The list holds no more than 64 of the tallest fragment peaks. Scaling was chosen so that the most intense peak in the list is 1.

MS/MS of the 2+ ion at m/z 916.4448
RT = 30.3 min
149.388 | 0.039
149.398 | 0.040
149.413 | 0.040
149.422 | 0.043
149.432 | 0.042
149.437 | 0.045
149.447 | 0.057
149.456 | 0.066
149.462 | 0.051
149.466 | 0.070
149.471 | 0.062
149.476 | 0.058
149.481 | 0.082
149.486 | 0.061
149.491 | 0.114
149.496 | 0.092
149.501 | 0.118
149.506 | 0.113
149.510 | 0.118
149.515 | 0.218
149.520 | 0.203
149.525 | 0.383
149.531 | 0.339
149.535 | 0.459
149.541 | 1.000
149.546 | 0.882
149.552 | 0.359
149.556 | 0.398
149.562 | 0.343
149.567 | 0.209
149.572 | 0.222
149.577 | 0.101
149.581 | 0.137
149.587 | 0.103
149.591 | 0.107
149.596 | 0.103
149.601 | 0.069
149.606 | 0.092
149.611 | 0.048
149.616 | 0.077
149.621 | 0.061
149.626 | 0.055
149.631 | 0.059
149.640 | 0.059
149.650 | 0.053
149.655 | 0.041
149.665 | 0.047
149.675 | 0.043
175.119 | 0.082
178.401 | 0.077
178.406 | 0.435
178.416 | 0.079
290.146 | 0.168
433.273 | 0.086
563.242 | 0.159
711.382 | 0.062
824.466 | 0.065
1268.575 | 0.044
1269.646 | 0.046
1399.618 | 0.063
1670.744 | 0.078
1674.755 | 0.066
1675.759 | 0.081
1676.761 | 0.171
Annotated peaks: 175.119: y1; 290.146: y2; 563.242: y5; 1268.575: y11; 1399.618: y12; 433.273: b1; 711.382: b3; 824.466: b4; 1269.646: b8
Suggested sequence: (tmtpro)-QMFLTQTDTGDDR
Chance of being right: 90%
Not ruled out: n/a
Chemical formula: C70[13C]7H123N19[15N]2O28S | Calculated monoisotopic mass: 1830.8743 Da | Precursor error: +0.4 ppm | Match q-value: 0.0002 | Precursor neutral mass: 1830.875 Da | Order not shown by the fragments: T5-D8, T9-D11

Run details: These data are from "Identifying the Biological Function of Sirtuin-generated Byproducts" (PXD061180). Taxon: Homo sapiens. Protease: trypsin. The peptide ions were fragmented by HCD; the mass spectrometer was Orbitrap Fusion Lumos.